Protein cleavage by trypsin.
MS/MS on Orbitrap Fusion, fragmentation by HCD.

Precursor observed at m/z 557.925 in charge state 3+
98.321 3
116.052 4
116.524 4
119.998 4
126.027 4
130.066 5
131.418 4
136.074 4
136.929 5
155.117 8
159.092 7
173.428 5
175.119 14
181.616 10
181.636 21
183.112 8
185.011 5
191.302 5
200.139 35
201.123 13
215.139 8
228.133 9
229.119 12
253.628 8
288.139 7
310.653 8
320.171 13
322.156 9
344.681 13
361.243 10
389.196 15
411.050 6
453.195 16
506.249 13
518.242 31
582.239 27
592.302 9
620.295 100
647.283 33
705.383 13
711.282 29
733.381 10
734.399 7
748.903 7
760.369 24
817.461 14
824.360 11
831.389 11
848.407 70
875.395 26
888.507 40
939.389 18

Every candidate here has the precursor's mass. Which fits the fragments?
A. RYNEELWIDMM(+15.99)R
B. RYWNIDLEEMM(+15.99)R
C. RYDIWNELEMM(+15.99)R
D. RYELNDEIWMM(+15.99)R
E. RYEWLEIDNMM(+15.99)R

Final answer: B, RYWNIDLEEMM(+15.99)R. The b and y ions that match come to 4 for A, 14 for B, 7 for C, 4 for D and 4 for E.

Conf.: 85%
Competing matches: RYWNIDLEEM(+15.99)MR (10%)
Peaks accounted for for the leading candidate: y1 = 175.12; y2 = 322.16; y3 = 453.20; y4 = 582.24; y5 = 711.28; y6 = 824.36; y7 = 939.39; b2 = 320.17; b3 = 506.25; b3++ = 253.63; b4 = 620.30; b4++ = 310.65; b5 = 733.38; b6 = 848.41; y3-CH4SO = 389.20; y4-CH4SO = 518.24; y5-CH4SO = 647.28; y6-CH4SO = 760.37; y7-CH4SO = 875.40; b6-NH3 = 831.39; a4 = 592.30; a5 = 705.38; int. NI-CO = 200.14; int. ID-CO = 201.12; int. NI = 228.13; int. ID = 229.12; imm. Y = 136.07; imm. W = 159.09